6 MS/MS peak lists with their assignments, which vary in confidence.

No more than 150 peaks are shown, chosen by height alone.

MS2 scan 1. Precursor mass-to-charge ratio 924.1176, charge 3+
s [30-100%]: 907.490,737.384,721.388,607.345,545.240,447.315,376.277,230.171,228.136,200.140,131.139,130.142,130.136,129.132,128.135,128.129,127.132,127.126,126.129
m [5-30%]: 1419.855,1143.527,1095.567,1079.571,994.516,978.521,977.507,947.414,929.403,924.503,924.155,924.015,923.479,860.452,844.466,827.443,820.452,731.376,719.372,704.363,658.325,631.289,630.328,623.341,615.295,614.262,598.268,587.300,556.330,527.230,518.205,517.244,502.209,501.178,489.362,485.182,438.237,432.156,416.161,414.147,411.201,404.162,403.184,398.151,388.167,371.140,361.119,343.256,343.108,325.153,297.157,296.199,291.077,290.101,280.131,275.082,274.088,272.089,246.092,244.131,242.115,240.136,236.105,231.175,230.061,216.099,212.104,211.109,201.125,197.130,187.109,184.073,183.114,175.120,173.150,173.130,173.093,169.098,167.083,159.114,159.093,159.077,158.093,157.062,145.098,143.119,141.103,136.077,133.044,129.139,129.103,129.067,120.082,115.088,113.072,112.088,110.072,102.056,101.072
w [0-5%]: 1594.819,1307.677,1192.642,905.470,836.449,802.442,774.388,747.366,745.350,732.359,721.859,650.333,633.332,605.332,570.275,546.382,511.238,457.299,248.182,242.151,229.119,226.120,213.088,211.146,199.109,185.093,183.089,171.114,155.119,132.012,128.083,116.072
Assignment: unidentified

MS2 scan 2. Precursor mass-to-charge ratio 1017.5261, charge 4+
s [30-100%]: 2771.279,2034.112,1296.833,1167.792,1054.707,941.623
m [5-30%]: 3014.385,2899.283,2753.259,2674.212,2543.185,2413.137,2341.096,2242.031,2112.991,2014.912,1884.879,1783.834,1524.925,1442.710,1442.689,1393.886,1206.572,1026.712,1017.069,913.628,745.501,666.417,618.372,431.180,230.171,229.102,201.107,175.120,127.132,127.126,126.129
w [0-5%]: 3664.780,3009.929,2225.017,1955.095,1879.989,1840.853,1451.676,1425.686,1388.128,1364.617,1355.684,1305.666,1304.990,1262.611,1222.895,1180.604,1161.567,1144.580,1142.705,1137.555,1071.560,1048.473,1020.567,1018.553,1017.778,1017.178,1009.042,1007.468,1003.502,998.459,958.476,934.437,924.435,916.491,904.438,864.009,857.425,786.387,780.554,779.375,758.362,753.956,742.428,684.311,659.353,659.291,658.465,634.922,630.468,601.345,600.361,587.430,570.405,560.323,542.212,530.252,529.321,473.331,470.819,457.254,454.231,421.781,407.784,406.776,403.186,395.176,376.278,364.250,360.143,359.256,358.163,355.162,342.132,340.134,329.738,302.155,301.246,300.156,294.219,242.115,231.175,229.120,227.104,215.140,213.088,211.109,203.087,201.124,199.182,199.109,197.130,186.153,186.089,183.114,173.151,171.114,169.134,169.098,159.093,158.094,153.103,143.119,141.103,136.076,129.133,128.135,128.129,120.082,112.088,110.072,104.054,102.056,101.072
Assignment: [TMT6plex]-K[TMT6plex]ASPVLLEPMMAVEVETPEDYTGTVMGDLSSRR
Probability correct: 99%
Competing matches: nothing close
Theoretical neutral mass: 4066.0831 Da
Matched intensity: 80%
Protein's organism: Cupriavidus necator
Labelled peaks:
1054.707 → b6
1296.833 → b8
941.623 → b5
2771.279 → y25
1167.792 → b7
1442.710 → y13
126.129 → reporter
127.126 → reporter
913.628 → a5
745.501 → b3
2242.031 → y20
127.132 → reporter
2112.991 → y19
618.372 → y5
175.120 → y1
1393.886 → b9
2341.096 → y21
2543.185 → y23
1524.925 → b10
1783.834 → y16
230.171 → tag ion
1884.879 → y17
229.102 → PM internal
2674.212 → y24
1206.572 → y22++
431.180 → PMMA internal
2753.259 → y25-H2O
201.107 → PM-CO internal
1026.712 → a6
342.132 → PED internal
864.009 → b12++
128.129 → reporter
587.430 → b1
659.291 → PMMAVE internal
136.076 → Imm-Y
2225.017 → y20-NH3
360.143 → PMM internal
229.120 → VE internal
104.054 → Imm-M
1003.502 → y9-NH3
1955.095 → b14
1425.686 → y13-NH3
658.465 → b2
199.109 → TP internal
171.114 → AV internal
197.130 → PV internal
1262.611 → y12-NH3
329.738 → b2++
183.114 → TV-H2O internal
203.087 → MA internal
421.781 → b4++
364.250 → b3-H2O++
112.088 → Imm-R-NH3
201.124 → TV internal
128.135 → reporter
904.438 → y8-NH3
1007.468 → y18++
998.459 → y18-H2O++
403.186 → DLSS internal
143.119 → AV-CO internal
530.252 → PMMAV internal
169.134 → PV-CO internal
934.437 → y17-NH3++
231.175 → tag ion isotope
227.104 → EP internal
358.163 → EVE internal
129.133 → reporter
102.056 → Imm-E
211.109 → VE-H2O internal
630.468 → a2
779.375 → y14++
1161.567 → y11-NH3
600.361 → y5-H2O
924.435 → y25+++
300.156 → AVE internal
158.094 → y1-NH3
294.219 → b1++
302.155 → MAV internal
601.345 → y5-NH3
753.956 → b10-H2O++
169.098 → y4+++

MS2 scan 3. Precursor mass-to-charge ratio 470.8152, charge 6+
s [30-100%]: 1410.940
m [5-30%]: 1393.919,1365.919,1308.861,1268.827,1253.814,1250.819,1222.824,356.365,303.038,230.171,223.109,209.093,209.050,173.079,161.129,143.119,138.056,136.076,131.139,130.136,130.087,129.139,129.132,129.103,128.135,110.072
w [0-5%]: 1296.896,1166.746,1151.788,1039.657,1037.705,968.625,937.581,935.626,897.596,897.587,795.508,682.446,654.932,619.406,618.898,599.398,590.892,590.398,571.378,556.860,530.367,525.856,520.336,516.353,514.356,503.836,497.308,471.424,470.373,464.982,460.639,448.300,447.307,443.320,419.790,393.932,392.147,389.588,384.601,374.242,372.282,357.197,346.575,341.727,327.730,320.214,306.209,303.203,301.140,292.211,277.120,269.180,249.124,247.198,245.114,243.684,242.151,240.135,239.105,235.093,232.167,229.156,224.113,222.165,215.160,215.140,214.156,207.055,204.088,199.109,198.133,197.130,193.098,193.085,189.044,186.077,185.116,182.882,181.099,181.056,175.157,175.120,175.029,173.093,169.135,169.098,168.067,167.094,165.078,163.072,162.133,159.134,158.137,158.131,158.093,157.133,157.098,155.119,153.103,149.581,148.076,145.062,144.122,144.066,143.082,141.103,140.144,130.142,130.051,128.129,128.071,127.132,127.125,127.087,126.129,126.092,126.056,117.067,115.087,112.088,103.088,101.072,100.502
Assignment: no peptide assigned

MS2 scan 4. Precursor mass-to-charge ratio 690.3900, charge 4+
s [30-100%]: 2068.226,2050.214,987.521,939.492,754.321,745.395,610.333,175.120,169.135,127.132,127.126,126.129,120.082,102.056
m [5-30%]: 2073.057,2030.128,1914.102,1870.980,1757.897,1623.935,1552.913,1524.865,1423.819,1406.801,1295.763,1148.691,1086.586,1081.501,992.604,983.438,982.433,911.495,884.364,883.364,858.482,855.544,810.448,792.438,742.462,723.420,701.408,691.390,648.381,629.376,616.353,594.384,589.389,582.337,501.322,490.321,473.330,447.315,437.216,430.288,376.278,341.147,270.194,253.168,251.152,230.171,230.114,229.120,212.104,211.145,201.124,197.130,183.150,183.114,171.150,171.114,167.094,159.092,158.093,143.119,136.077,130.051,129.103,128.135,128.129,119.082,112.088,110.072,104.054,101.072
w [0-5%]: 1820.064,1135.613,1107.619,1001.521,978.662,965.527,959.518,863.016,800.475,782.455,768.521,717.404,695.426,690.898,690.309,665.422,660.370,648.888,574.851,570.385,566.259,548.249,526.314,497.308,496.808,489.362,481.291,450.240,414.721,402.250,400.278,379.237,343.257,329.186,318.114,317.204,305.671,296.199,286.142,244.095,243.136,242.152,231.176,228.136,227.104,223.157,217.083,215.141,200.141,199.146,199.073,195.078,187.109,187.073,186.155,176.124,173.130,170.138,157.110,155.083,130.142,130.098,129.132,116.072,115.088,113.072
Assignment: unknown

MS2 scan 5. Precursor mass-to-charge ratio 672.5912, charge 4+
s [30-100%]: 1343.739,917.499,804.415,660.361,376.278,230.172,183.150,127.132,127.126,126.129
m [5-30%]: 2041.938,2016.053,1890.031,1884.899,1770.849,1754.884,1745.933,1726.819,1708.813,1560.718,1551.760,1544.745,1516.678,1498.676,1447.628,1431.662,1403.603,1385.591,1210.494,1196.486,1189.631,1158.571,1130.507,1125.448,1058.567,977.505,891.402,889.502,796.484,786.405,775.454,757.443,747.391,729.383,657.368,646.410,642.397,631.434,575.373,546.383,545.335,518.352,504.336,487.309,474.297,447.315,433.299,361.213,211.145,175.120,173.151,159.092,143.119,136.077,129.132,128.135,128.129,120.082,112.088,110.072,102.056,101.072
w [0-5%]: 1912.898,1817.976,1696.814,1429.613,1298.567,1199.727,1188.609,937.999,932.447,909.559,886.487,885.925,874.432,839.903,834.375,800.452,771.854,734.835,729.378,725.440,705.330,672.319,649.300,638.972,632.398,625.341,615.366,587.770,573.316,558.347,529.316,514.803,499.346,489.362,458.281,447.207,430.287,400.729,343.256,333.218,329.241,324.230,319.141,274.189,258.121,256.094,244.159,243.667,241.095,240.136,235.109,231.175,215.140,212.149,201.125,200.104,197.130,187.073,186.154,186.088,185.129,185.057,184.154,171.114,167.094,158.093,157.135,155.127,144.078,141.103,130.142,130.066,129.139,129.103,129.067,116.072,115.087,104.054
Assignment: no peptide assigned

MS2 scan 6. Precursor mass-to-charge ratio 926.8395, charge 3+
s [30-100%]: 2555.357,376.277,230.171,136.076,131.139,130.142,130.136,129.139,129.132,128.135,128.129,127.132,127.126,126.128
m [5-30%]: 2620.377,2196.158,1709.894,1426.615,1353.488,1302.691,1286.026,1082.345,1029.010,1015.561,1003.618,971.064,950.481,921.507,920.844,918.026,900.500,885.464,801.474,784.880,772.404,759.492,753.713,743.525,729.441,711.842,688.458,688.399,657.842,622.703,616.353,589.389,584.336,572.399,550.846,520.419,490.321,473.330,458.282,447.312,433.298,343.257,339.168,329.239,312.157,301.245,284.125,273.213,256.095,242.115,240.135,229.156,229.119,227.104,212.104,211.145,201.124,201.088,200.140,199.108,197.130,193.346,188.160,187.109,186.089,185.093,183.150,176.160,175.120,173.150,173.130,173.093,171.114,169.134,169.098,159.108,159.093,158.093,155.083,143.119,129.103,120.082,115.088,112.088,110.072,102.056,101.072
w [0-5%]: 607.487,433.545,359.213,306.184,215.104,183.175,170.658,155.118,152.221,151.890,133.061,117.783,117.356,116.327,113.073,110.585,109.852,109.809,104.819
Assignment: unassigned

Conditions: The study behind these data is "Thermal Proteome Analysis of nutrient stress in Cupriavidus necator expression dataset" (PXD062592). This sample is of Cupriavidus necator H16 origin. Proteins were proteolysed with trypsin. Measured on Q Exactive. Fragment peaks have been charge-reduced to 1+ wherever their charge could be determined.